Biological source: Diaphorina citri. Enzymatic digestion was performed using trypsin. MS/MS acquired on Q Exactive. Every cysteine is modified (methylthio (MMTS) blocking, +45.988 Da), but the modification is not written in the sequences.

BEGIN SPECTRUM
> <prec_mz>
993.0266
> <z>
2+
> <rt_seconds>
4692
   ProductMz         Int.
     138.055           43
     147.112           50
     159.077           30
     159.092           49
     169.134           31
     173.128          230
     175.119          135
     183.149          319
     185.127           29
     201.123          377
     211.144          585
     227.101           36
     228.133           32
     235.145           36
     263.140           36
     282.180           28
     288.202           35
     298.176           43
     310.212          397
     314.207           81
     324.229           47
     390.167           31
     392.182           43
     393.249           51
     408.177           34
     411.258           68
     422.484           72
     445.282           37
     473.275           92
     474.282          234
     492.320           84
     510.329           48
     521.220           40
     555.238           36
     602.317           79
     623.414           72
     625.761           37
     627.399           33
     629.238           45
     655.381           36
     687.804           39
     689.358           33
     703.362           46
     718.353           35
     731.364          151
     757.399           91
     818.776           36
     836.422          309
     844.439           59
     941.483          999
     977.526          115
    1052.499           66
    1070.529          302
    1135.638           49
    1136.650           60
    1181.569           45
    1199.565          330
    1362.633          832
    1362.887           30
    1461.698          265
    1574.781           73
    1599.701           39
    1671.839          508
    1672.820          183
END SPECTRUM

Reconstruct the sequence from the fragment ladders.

The precursor appears at m/z 993.0266 with charge 2+; its neutral mass is 1984.039 Da.

y series, reading in from the C-terminus, initial value water plus a proton (19.018):
y1 175.119: +156.101 = R
y2 288.202: +113.083 = L/I
y3 474.282: +186.080 = W
y? 757.399: +283.117 = a gap that could be P + W
y? 844.439: +87.040 = S
y? 941.483: +97.044 = P
y? 1070.529: +129.046 = E
y? 1199.565: +129.036 = E
y? 1362.633: +163.068 = Y
y? 1461.698: +99.065 = V
y? 1574.781: +113.083 = L/I
y? 1671.839: +97.058 = P
Last y -> MH+ (whole peptide): 313.21 = a gap (residues unknown)

From the N-terminus, the b series, with one proton (1.007) as its origin:
b2 201.123: +200.116 = a gap that could be L/I + S, or T + V
b3 314.207: +113.084 = L/I
b4 411.258: +97.051 = P
b6 623.414: +212.156 = a gap that could be L/I + V

Sequence with mass gaps: (200.116 Da)LPLVYEEPS(283.117 Da)WLR. L is written for L/I.

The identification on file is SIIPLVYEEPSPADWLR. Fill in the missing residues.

200.116: SI, 200.116 by calculation
283.117: PAD, 283.117 by calculation
Whole peptide: calculated 1984.031 Da, measured 1984.039.

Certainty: 99%
Annotated peaks: 159.092 W immonium; 173.128 a2; 175.119 y1; 183.149 int. IP-28; 201.123 b2; 211.144 int. IP; 227.101 int. EP; 235.145 int. VY-28; 263.140 int. VY; 288.202 y2; 310.212 int. PLV; 314.207 b3; 324.229 int. IIP; 392.182 int. VYE; 393.249 b4-18; 411.258 b4; 473.275 int. PLVY; 474.282 y3; 602.317 int. PLVYE; 623.414 b6; 731.364 int. PLVYEE; 757.399 y6; 836.422 y14^2; 844.439 y7; 941.483 y8; 1070.529 y9; 1181.569 y10-18; 1199.565 y10; 1362.633 y11; 1461.698 y12; 1574.781 y13; 1671.839 y14